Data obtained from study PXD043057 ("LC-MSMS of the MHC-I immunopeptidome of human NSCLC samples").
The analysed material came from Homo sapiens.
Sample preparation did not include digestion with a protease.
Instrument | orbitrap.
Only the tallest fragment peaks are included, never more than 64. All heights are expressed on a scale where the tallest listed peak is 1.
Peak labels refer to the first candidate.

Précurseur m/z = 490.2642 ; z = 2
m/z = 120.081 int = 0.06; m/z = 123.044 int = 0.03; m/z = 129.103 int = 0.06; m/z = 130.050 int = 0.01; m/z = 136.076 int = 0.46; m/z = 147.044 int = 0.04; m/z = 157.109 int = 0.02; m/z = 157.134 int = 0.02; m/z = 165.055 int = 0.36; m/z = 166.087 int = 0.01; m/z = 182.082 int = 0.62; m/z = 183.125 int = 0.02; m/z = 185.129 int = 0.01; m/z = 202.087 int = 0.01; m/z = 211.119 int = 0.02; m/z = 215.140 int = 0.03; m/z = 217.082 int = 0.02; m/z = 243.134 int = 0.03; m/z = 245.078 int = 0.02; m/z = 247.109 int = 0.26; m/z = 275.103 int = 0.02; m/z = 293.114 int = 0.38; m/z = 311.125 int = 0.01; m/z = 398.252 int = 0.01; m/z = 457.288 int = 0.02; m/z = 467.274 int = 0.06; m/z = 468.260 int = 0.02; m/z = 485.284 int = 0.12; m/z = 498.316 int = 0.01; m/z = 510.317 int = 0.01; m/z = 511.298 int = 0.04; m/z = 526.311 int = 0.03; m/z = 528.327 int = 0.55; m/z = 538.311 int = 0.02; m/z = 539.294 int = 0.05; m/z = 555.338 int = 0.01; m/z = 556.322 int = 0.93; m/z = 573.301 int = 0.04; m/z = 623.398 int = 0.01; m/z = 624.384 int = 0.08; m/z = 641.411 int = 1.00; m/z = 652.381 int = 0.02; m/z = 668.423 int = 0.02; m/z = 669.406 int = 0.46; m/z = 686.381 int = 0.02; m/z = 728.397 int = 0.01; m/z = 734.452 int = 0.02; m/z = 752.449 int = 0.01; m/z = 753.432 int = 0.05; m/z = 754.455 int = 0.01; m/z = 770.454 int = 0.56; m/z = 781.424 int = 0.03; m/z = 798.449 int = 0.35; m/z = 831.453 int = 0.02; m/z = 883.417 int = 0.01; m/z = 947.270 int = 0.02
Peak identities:
182.082	y(1) +Y
311.125	y(2) +E
398.252	b(4)
485.284	b(5) +S
556.322	b(6) +A
669.406	b(7) +I
798.449	b(8) +E
293.114	y(2)-H2O
211.119	b(2)-NH3
467.274	b(5)-H2O
468.260	b(5)-NH3
538.311	b(6)-H2O
539.294	b(6)-NH3
652.381	b(7)-NH3
781.424	b(8)-NH3
457.288	a(5)
528.327	a(6)
641.411	a(7)
770.454	a(8)
157.134	AL-CO internal
185.129	AL internal
215.140	IE-CO internal
243.134	IE internal
136.076	Y immonium
Call: RALGSAIEY
Est. probability: 0.99
Not ruled out: none
Modifications: none; Intensity explained: 81%; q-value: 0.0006